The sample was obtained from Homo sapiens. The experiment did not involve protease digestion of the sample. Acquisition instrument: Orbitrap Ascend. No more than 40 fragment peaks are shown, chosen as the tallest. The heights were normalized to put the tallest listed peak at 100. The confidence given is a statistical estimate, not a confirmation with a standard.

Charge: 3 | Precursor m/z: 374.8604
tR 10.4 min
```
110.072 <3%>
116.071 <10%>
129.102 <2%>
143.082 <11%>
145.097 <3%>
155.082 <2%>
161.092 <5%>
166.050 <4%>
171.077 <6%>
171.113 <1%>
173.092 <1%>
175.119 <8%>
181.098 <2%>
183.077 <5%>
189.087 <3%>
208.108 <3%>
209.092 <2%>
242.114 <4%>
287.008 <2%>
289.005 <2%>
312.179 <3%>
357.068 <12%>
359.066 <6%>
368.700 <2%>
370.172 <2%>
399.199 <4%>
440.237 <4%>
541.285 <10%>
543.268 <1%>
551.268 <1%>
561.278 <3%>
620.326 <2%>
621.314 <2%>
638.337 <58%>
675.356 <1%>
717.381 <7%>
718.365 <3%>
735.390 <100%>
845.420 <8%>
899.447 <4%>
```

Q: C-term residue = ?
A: R (arginine).

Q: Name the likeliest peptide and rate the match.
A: STAQPPTQHR (very strong)

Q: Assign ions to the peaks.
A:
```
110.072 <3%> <Imm-H>
116.071 <10%> <unassigned>
129.102 <2%> <unassigned>
143.082 <11%> <unassigned>
145.097 <3%> <TA-CO internal>
155.082 <2%> <TA-H2O internal>
161.092 <5%> <a2>
166.050 <4%> <unassigned>
171.077 <6%> <b2-H2O>
171.113 <1%> <unassigned>
173.092 <1%> <TA internal>
175.119 <8%> <y1>
181.098 <2%> <unassigned>
183.077 <5%> <unassigned>
189.087 <3%> <b2>
208.108 <3%> <unassigned>
209.092 <2%> <unassigned>
242.114 <4%> <b3-H2O>
287.008 <2%> <unassigned>
289.005 <2%> <unassigned>
312.179 <3%> <y2>
357.068 <12%> <unassigned>
359.066 <6%> <unassigned>
368.700 <2%> <unassigned>
370.172 <2%> <b4-H2O>
399.199 <4%> <unassigned>
440.237 <4%> <y3>
541.285 <10%> <y4>
543.268 <1%> <unassigned>
551.268 <1%> <unassigned>
561.278 <3%> <PPTQH internal>
620.326 <2%> <y5-H2O>
621.314 <2%> <y5-NH3>
638.337 <58%> <y5>
675.356 <1%> <unassigned>
717.381 <7%> <y6-H2O>
718.365 <3%> <y6-NH3>
735.390 <100%> <y6>
845.420 <8%> <unassigned>
899.447 <4%> <unassigned>
```

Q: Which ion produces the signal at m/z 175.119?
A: That peak, m/z 175.119, is y1: the last residue (R), charge 1+.